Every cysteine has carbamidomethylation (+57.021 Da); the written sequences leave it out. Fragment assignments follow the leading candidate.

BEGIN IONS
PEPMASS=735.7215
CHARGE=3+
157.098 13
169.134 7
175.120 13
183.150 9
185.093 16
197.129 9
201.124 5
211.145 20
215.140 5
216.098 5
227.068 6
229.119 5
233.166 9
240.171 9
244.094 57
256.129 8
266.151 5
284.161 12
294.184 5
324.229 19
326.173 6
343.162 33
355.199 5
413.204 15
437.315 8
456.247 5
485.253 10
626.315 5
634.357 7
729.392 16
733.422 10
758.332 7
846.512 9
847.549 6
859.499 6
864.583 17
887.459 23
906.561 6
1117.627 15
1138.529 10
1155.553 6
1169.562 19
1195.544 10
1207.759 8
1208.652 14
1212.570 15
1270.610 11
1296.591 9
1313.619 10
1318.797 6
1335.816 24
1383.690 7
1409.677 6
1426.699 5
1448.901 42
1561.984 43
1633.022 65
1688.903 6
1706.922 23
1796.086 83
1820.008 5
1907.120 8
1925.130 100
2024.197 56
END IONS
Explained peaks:
y1	175.12
y3	485.25
y9	1155.55
y10	1212.57
y11	1313.62
y12	1426.70
b2	244.09
b3	343.16
b4	456.25
y9-17	1138.53
y10-17	1195.54
y11-17	1296.59
y12-17	1409.68
b2-17	227.07
a2	216.10
int TGP	256.13
int LPL	324.23
int LPLI	437.32
Proposed sequence: DQVLPLILTGPK[+43.0058]ESADYFR
Reliability: 0.60
Lower-ranked matches: none

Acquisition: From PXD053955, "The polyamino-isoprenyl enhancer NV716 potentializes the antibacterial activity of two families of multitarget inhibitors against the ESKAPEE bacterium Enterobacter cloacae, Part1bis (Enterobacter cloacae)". Sample species: Enterobacter cloacae. Digestion: trypsin. The spectra were recorded on Q Exactive Plus. Processing: isotope clusters collapsed and converted to charge 1; other peaks left as measured.